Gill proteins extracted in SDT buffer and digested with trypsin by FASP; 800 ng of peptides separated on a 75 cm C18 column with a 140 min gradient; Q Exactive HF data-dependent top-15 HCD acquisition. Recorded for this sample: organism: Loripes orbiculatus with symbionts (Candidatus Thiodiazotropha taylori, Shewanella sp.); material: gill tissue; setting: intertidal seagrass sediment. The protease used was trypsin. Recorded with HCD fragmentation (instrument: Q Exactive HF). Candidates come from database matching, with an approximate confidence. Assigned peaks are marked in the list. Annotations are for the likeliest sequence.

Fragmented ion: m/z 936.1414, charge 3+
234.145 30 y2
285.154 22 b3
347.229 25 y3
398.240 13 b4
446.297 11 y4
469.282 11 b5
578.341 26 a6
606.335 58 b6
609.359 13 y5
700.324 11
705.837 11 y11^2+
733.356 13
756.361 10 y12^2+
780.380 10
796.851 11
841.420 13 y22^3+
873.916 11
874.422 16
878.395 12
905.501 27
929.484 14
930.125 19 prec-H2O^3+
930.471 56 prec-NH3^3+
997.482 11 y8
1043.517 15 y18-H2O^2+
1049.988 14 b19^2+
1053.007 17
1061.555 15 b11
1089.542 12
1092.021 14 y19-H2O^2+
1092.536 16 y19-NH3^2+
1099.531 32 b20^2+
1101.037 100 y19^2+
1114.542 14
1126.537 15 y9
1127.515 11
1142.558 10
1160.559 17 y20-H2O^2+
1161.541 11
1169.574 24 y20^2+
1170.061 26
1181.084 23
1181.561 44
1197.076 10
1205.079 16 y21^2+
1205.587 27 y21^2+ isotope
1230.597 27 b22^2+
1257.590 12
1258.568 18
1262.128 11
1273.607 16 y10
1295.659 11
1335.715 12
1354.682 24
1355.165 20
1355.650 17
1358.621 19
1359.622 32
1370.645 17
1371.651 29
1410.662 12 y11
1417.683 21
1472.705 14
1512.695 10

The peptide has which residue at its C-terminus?
Residue: lysine (K).

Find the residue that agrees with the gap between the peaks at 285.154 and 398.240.
The gap comes to 113.086. The residue that fits is leucine or isoleucine (L/I), residue mass 113.084.

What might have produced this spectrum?
GQVLAHPGSITPHTHFEC(cam)EVYVLSK (near certain)